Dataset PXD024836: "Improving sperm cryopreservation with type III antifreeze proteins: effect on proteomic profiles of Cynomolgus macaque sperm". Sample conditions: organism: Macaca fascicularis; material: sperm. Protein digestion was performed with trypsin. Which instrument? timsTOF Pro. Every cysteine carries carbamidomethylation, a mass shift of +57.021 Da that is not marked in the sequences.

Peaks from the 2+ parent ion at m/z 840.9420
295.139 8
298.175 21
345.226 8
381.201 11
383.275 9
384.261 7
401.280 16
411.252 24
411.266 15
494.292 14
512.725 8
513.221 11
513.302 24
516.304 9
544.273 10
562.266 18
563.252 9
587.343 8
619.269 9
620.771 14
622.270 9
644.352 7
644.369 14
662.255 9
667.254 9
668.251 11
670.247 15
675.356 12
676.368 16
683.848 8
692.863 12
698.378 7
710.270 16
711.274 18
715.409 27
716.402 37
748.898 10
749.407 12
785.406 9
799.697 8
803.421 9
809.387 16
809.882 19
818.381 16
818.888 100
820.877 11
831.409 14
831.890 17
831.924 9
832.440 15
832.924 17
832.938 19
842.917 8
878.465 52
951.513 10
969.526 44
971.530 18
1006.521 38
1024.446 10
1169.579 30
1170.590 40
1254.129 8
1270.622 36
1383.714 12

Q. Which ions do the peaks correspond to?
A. 401.280 = y3 +LIR, 516.304 = y4 +D, 644.369 = y5 +Q, 715.409 = y6 +A, 878.465 = y7 +Y, 1006.521 = y8 +Q, 1169.579 = y9 +Y, 1270.622 = y10 +T, 1383.714 = y11 +L, 748.898 = y12 2+ +I, 298.175 = b3 +PSI, 411.266 = b4 +L, 675.356 = b6 +TY, 803.421 = b7 +Q, 383.275 = y3-H2O, 384.261 = y3-NH3, 698.378 = y6-NH3, 683.848 = y11-NH3 2+, 494.292 = b5-H2O, 785.406 = b7-H2O, 831.924 = parent-H2O 2+, 832.440 = parent-NH3 2+, 832.938 = parent-NH3 2+ 13C, 1170.590 = y9 13C

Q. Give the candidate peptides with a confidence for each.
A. PSILTYQYAQDLIR - very high

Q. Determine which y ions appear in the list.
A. y3, y4, y5, y6, y7, y8, y9, y10, y11 and y12.

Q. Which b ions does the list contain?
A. b3, b4, b6 and b7.

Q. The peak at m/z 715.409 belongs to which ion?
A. Assignment for m/z 715.409: y6, i.e. the last 6 residues (AQDLIR), charge 1+.